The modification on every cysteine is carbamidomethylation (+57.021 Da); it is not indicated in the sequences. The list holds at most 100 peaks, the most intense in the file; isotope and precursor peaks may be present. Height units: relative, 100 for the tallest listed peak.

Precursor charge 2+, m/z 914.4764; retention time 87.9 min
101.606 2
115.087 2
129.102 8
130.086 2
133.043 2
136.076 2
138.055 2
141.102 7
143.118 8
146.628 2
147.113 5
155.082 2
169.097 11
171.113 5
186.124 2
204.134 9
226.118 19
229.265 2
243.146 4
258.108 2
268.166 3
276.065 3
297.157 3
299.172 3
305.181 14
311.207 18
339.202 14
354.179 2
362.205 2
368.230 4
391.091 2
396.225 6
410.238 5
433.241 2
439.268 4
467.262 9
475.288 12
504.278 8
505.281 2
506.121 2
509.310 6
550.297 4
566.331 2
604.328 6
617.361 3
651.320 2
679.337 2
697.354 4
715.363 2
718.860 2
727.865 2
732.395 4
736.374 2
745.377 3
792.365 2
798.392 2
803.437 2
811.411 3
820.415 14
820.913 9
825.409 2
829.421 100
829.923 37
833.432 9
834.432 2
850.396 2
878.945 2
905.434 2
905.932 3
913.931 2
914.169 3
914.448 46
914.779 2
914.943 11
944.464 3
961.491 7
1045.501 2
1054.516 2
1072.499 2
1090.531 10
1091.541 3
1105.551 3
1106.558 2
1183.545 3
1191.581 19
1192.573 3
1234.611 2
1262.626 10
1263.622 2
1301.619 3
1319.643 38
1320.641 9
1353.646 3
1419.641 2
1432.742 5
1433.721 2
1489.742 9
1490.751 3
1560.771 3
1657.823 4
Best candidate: AVPAGLGATEQTQEGLTGK (confident)
Molecular formula: C77H130N22O29; Share of listed intensity explained: 74%; Bonds covered: 17 of 18; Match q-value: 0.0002; Source protein: Protein bassoon (BSN, Q9UPA5); Organism: Homo sapiens; Order not fixed by the main ion series: G15-L16
Annotation:
129.102	y1-H2O
130.086	y1-NH3
141.102	int(PA-CO)
143.118	a2
147.113	y1
169.097	int(PA)
171.113	b2
186.124	y2-H2O
204.134	y2
226.118	int(PAG)
258.108	int(EQ)
268.166	b3
299.172	int(AGLG)
305.181	y3
311.207	a4
339.202	b4
368.230	a5
396.225	b5
467.262	int(PAGLGA)
475.288	y5
509.310	b6
566.331	b7
604.328	y6
651.320	y13-H2O++
715.363	y7-NH3
732.395	y7
736.374	y15-H2O++
745.377	y15++
820.415	y17-H2O++
820.913	y17-H2O++ isotope
829.421	y17++
829.923	y17++ isotope
833.432	y8
834.432	y8 isotope
878.945	y18++
944.464	y9-NH3
961.491	y9
1090.531	y10
1091.541	y10 isotope
1191.581	y11
1262.626	y12
1263.622	y12 isotope
1301.619	y13-H2O
1319.643	y13
1320.641	y13 isotope
1353.646	b14
1432.742	y14
1489.742	y15
1490.751	y15 isotope
1560.771	y16
1657.823	y17

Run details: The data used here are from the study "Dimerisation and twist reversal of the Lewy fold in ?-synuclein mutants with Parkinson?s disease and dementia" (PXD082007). The origin of the sample is Homo sapiens. Sample conditions: material: brain; extract: sarkosyl-insoluble fraction; method: label-free LC-MS/MS, Q Exactive Plus. Proteolysis: trypsin. Fragmentation type: HCD.